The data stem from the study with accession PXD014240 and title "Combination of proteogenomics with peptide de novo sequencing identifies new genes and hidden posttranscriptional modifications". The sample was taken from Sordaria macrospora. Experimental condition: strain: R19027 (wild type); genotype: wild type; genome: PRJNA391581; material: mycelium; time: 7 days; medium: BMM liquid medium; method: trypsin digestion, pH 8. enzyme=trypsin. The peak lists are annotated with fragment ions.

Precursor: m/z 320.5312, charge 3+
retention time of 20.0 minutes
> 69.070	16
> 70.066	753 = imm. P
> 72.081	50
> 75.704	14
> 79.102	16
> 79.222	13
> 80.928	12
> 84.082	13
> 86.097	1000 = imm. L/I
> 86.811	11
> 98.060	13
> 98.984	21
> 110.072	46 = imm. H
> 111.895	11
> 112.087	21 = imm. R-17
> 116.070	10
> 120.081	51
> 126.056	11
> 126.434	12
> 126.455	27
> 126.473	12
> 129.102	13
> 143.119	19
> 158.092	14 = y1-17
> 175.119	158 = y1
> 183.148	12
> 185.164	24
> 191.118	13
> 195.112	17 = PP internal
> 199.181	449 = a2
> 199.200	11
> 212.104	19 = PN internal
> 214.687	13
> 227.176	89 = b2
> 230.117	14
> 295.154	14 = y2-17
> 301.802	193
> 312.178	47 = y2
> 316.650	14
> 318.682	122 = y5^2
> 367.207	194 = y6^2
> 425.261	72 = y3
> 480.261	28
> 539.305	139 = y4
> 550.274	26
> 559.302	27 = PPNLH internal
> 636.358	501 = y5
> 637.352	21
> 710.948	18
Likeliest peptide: IIPPNLHR, 0.99
PTMs: none | Formula: C44H74N14O10 | Monoisotopic mass: 958.5712 Da | Mass error: +0.6 ppm | Protein: WW domain-containing protein (SMACR_12886, A0A8S8ZYV8) | Taxon: Sordaria macrospora | Precursor neutral mass: 958.572 Da | Cleavage: one end was not made by the enzyme